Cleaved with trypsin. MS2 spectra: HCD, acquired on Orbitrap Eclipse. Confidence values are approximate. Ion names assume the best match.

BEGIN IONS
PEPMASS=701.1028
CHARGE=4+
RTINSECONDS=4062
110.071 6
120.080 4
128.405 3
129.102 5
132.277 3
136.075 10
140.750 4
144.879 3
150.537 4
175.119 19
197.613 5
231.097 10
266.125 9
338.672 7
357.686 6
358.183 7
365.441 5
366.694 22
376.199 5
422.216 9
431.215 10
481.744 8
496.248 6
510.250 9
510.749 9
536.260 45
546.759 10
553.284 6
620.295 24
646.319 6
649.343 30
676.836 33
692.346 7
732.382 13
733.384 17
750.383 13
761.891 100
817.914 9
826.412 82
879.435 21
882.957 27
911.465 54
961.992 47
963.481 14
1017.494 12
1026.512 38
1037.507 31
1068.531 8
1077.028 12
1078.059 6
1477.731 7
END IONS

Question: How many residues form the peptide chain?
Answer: It contains 25 residues.

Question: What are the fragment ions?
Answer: 761.891: y(13)(2+), 826.412: y(14)(2+), 911.465: y(16)(2+), 961.992: y(17)(2+), 536.260: b(5), 1026.512: y(18)(2+), 676.836: y(11)(2+), 1037.507: b(10), 649.343: b(6), 882.957: y(15)(2+), 620.295: y(10)(2+), 366.694: b(7)-18(2+), 879.435: b(8), 175.119: y(1), 733.384: y(12)(2+), 732.382: b(7)-18, 750.383: b(7), 1077.028: y(19)(2+), 1017.494: y(8)-18, 546.759: y(9)(2+), 431.215: b(8)-18(2+), 231.097: internal-TE, 266.125: b(2), 510.749: b(10)-17(2+), 510.250: b(10)-18(2+), 422.216: b(4), 1068.531: y(19)-17(2+), 481.744: b(9)-18(2+), 338.672: y(5)(2+), 110.071: immonium H, 120.080: immonium F

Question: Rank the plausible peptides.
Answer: HQGVNITETGLEGLLFGMLDRETDR (confidence 99%)